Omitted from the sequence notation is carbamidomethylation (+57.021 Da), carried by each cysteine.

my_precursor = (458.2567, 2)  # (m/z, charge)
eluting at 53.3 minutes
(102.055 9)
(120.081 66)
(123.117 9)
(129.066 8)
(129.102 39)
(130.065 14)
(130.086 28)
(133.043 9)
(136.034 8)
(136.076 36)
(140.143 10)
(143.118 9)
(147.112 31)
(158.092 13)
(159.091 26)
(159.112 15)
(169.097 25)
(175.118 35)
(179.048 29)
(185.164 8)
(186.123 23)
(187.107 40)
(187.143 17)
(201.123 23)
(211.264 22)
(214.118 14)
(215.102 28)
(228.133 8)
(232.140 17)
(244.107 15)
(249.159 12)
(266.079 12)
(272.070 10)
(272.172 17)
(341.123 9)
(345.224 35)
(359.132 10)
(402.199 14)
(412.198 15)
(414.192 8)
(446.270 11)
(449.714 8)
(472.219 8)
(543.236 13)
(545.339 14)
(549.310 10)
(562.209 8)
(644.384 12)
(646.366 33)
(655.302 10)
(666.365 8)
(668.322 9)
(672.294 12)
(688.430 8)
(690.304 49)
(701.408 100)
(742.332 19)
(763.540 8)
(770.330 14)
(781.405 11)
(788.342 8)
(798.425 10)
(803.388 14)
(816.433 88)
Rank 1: VDGWLLGR (prob. 99%)
Molecular formula: C42H66N12O11 | Theoretical neutral mass: 914.4974 Da | Precursor mass error: +1.6 ppm | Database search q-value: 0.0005 | Protein match: non-specific serine/threonine protein kinase (LOC116303209, A0A6P8INW3) | Residues whose order the peaks leave open: W4-L5
Peaks accounted for: y1-NH3 (158.092), immonium W (159.091), y1 (175.118), a2 (187.107), b2 (215.102), y2 (232.140), y3 (345.224), internal-DGW (359.132), internal-DGWL (472.219), y5 (644.384), b6-H2O (666.365), y6 (701.408), y7-H2O (798.425), y7 (816.433)

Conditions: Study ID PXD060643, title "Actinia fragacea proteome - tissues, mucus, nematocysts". Taxon: Actinia fragacea. Experimental condition: material: nematocysts; extract: SDT buffer protein extract, trypsin digest. enzyme=trypsin. For these measurements the instrument was Q Exactive HF.